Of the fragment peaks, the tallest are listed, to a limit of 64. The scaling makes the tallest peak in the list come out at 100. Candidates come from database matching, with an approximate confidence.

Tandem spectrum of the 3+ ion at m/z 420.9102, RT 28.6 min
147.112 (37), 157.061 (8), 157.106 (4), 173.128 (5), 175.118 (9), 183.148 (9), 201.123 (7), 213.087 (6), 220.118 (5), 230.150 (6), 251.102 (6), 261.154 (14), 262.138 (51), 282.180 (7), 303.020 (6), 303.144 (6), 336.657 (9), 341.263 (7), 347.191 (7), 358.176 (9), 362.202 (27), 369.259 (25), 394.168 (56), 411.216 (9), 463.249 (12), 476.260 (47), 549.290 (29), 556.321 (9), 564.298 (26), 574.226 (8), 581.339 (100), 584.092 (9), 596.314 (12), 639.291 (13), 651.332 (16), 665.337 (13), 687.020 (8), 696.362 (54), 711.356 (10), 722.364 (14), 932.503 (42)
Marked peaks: y1 +K (147.11), y3 +GG (261.15), y4 +T (362.20), y5 +T (463.25), y6 +T (564.30), y7 +S (651.33), y8 +A (722.36), y10 +PL (932.50), b2 +VT (201.12), b12-17^2 (549.29), a2 (173.13), int. TK (230.15), int. PLA (282.18)
Top candidate: VTKPLASTTTGGK (prob. 0.99)
Chemical formula: C54H97N15O19; Monoisotopic mass: 1259.7085 Da; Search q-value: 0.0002; Observed mass: 1259.709 Da; Order taken from the database: V1-T2, P4-L5

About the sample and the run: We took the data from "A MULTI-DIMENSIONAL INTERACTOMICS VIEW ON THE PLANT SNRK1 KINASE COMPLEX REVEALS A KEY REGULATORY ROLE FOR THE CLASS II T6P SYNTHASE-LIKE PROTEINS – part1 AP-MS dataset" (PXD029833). The sample analysed here came from Arabidopsis thaliana. Digestion of the proteins employed trypsin.